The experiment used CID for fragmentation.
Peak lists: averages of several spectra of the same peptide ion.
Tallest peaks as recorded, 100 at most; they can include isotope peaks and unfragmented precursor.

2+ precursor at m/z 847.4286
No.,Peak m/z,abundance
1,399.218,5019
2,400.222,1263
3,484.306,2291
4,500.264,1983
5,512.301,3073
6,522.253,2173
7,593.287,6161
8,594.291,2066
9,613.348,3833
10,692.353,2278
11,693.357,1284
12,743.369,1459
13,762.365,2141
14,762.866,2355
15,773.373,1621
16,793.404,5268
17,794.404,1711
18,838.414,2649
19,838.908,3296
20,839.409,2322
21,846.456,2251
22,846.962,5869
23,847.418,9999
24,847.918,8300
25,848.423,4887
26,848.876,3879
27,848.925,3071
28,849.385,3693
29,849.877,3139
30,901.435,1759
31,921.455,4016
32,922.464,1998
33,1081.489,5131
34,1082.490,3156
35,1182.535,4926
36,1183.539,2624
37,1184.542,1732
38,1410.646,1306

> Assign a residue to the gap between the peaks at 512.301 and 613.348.
A residue mass of 101.048, that of threonine (T), matches the observed gap of 101.047.

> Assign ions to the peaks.
522.253,y(4)
593.287,y(5)
692.353,y(6)
793.404,y(7)
921.455,y(8)
1081.489,y(9)
1182.535,y(10)
1410.646,y(12)
762.365,y(13)^2
399.218,b(4)
512.301,b(5)
613.348,b(6)
773.373,b(7)
901.435,b(8)
484.306,a(5)
838.414,parent-H2O^2
838.908,parent-NH3^2
847.418,parent^2
400.222,b(4)+i
594.291,y(5)+i
693.357,y(6)+i
762.866,y(13)^2+i
794.404,y(7)+i
839.409,parent-NH3^2+i
847.918,parent^2+i
848.423,parent^2+2i
848.925,parent^2+3i
922.464,y(8)+i
1082.490,y(9)+i
1183.539,y(10)+i
1184.542,y(10)+2i

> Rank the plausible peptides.
1) GLLDLTC[Carbamidomethyl]QTVADM[Oxidation]IK, 99%

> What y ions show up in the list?
y4, y5, y6, y7, y8, y9, y10, y12 and y13.